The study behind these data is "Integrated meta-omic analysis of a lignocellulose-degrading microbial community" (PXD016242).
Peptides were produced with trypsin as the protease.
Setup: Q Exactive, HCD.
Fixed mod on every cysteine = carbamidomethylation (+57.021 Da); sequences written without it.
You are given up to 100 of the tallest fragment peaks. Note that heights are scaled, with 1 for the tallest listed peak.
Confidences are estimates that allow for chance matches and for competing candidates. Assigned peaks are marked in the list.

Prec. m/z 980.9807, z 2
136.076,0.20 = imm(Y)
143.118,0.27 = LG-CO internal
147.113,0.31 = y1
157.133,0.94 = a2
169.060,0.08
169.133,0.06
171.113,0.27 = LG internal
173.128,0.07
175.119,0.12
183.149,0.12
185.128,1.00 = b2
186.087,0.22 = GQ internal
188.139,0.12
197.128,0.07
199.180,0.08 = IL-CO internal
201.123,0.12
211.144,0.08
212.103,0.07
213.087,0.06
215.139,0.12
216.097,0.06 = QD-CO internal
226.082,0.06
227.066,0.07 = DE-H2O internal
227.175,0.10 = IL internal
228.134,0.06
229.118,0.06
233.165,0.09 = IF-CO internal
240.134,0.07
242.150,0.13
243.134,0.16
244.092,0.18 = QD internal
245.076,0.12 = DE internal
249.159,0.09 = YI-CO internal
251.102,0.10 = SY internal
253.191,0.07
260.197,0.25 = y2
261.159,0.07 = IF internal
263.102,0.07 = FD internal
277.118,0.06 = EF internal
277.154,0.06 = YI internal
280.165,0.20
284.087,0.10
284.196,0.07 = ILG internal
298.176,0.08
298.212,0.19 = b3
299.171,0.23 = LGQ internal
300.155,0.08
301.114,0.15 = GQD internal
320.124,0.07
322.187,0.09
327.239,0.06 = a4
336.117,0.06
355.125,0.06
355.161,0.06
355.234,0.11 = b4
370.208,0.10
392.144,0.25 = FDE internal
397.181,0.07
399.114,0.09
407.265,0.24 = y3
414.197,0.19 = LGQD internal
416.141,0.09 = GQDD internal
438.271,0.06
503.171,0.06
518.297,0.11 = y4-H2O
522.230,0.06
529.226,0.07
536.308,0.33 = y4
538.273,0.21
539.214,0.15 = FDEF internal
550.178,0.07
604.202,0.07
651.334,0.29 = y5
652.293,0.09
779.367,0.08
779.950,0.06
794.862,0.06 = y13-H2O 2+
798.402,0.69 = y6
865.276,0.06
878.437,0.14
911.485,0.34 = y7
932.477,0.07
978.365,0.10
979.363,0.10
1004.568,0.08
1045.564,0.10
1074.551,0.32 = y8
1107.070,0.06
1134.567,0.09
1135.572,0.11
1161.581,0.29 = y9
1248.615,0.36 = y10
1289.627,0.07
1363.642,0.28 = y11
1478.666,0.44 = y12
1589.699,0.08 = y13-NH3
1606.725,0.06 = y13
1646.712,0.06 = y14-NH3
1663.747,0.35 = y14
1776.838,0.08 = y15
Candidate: AILGQDDSSYIFDEFIK, probability 99%
Modified residues: none; Formula: C90H133N19O30; Calculated monoisotopic mass: 1959.9466 Da; Intensity explained: 69%; Protein: Carbamoyl phosphate synthase small chain (carA, A3DGK9); Position in protein: 333-349; Species: Acetivibrio thermocellus; Neutral mass: 1959.947 Da; Residues whose order the peaks leave open: A1-I2